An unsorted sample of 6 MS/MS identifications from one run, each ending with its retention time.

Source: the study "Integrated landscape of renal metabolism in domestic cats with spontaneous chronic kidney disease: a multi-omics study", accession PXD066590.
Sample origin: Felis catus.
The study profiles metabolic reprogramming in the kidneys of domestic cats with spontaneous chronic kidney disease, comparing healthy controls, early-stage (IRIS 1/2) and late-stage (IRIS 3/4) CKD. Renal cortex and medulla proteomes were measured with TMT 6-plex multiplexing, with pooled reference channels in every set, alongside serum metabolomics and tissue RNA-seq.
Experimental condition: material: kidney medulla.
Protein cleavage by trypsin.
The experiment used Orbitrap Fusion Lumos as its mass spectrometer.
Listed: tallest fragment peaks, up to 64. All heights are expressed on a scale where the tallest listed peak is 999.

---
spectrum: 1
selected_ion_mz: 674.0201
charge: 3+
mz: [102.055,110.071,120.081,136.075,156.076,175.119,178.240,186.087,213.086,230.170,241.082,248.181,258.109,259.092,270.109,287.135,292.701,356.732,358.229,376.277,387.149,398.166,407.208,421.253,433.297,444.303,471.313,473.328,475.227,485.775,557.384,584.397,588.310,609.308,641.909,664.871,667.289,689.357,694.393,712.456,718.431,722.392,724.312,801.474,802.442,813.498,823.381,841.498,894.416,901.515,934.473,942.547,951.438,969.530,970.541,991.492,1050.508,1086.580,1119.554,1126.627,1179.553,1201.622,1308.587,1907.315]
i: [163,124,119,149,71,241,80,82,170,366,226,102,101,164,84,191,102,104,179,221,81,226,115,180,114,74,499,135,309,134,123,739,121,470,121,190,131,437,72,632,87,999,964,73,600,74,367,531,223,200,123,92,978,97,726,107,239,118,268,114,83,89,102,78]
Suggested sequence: [TMT6plex]-QLLQEEVGAVGMETMR
Estimated probability: 0.99
Identified fragments: 102.055 immonium E | 175.119 y1 | 230.170 intact tag | 241.082 int(EE-H2O) | 258.109 int(QE) | 259.092 int(EE) | 358.229 b1 | 387.149 int(QEE) | 407.208 y3 | 471.313 b2 | 584.397 b3 | 667.289 y5 | 712.456 b4 | 724.312 y6 | 813.498 a5 | 823.381 y7 | 841.498 b5 | 894.416 y8 | 942.547 a6 | 951.438 y9 | 970.541 b6 | 1050.508 y10 | 1126.627 b8 | 1179.553 y11 | 1308.587 y12
Retention time: 125.1 min

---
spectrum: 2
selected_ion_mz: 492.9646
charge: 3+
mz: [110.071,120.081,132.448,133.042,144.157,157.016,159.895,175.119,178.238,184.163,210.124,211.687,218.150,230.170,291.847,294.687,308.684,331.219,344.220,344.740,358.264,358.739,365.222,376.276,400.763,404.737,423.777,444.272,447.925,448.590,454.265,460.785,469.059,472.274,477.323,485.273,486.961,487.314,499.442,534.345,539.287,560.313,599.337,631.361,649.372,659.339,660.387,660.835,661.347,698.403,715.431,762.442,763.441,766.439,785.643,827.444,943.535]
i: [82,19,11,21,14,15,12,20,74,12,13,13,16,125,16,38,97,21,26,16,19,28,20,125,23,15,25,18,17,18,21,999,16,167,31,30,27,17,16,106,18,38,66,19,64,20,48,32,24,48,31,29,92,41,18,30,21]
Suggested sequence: [TMT6plex]-RTEVLDGTK[TMT6plex]
Estimated probability: 0.99
Identified fragments: 230.170 intact tag | 308.684 b3++ | 358.264 y1-H2O | 376.276 y1 | 472.274 b6++ | 477.323 y2 | 486.961 prec-H2O+++ | 487.314 b2 | 534.345 y3 | 599.337 b3-NH3 | 631.361 y4-H2O | 649.372 y4 | 698.403 b4-NH3 | 715.431 b4 | 943.535 b6
Retention time: 24.1 min

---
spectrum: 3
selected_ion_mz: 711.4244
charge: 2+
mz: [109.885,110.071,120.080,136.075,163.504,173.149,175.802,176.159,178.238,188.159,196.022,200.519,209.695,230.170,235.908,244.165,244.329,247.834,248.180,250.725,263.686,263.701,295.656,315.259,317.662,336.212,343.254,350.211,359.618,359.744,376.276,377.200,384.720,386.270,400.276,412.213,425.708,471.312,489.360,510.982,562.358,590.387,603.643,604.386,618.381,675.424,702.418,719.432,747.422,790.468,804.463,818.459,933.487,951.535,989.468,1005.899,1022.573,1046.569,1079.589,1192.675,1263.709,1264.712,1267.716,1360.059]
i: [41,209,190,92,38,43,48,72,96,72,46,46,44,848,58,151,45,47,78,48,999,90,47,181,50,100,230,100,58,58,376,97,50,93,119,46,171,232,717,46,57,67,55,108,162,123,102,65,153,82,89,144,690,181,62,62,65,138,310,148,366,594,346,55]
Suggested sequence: [TMT6plex]-LGAFEADLK[TMT6plex]
Estimated probability: 0.99
Identified fragments: 120.080 immonium F | 230.170 intact tag | 315.259 a1 | 343.254 b1 | 376.276 y1 | 400.276 b2 | 471.312 b3 | 489.360 y2 | 590.387 a4 | 604.386 y3 | 618.381 b4 | 675.424 y4 | 702.418 prec-H2O++ | 719.432 a5 | 747.422 b5 | 790.468 a6 | 804.463 y5 | 818.459 b6 | 933.487 b7 | 951.535 y6 | 1022.573 y7 | 1046.569 b8 | 1079.589 y8
Retention time: 116.9 min

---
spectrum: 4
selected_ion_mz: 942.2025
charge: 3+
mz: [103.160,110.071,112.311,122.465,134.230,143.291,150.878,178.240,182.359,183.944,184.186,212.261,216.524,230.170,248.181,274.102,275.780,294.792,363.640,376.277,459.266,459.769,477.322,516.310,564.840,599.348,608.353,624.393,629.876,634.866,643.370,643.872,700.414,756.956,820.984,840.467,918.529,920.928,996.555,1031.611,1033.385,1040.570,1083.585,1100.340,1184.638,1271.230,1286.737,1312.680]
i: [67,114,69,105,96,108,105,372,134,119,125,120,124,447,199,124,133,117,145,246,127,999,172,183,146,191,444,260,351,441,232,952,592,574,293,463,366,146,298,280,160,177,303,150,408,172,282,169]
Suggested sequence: [TMT6plex]-K[TMT6plex]ESDLPSAILQTSGVSEFTK[TMT6plex]
Estimated probability: 0.99
Identified fragments: 230.170 intact tag | 376.277 y1 | 459.769 b4++ | 477.322 y2 | 516.310 b5++ | 564.840 b6++ | 599.348 b7-H2O++ | 608.353 b7++ | 624.393 y3 | 634.866 b8-H2O++ | 643.872 b8++ | 700.414 b9++ | 756.956 b10++ | 820.984 b11++ | 840.467 y5 | 918.529 b4 | 996.555 y7 | 1031.611 b5 | 1083.585 y8 | 1184.638 y9 | 1286.737 b8
Retention time: 129.4 min

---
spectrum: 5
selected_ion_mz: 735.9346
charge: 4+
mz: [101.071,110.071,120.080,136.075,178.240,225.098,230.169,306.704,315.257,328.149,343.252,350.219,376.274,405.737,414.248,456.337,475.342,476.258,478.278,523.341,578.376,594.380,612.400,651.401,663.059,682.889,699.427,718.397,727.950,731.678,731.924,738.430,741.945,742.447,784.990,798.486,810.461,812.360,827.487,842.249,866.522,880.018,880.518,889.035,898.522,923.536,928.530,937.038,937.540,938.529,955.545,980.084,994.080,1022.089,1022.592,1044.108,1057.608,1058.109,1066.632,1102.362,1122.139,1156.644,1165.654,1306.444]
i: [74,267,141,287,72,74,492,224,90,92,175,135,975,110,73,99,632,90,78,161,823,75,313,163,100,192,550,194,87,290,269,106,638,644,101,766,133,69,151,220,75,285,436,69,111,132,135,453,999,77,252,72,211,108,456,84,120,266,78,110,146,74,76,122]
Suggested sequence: [TMT6plex]-IINEVK[TMT6plex]PTEIYNLGAQSHVK[TMT6plex]
Estimated probability: 0.99
Identified fragments: 101.071 immonium Q | 110.071 immonium H | 136.075 immonium Y | 225.098 int(SH) | 230.169 intact tag | 306.704 y3++ | 315.257 a1 | 328.149 int(PTE) | 343.252 b1 | 350.219 y4++ | 376.274 y1 | 405.737 y5-NH3++ | 414.248 y5++ | 456.337 b2 | 475.342 y2 | 478.278 y7++ | 578.376 b6++ | 612.400 y3 | 731.678 prec-NH3++++ | 731.924 prec-NH3++++ isotope | 741.945 b9++ | 742.447 b9++ isotope | 798.486 b5 | 810.461 y5-NH3 | 827.487 y5 | 880.018 b11++ | 880.518 y6-H2O | 898.522 y6 | 928.530 b12-NH3++ | 937.038 b12++ | 937.540 y7-H2O | 955.545 y7 | 1022.089 b14++ | 1057.608 b15++ | 1058.109 b15++ isotope | 1156.644 b17-NH3++ | 1165.654 y9-NH3
Retention time: 108.8 min

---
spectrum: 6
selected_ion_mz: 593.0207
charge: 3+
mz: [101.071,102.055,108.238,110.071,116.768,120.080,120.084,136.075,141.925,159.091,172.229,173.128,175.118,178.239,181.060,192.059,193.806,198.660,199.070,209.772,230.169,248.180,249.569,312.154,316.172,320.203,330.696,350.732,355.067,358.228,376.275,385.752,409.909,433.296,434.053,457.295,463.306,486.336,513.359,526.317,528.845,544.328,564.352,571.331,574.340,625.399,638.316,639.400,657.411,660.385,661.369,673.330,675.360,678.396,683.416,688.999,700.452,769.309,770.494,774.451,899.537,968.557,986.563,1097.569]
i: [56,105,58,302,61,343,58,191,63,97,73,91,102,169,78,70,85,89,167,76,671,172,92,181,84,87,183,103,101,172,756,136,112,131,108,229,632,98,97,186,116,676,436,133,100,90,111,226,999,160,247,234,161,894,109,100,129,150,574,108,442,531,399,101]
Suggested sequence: [TMT6plex]-QVSILESINTSK[TMT6plex]
Estimated probability: 0.99
Identified fragments: 101.071 immonium Q | 102.055 immonium E | 230.169 intact tag | 330.696 y4-H2O++ | 358.228 b1 | 376.275 y1 | 457.295 b2 | 463.306 y2 | 526.317 b3-H2O | 544.328 b3 | 564.352 y3 | 639.400 b4-H2O | 657.411 b4 | 660.385 y4-H2O | 661.369 y4-NH3 | 678.396 y4 | 770.494 b5 | 774.451 y5-NH3 | 899.537 b6 | 968.557 b7-H2O | 986.563 b7
Retention time: 109.7 min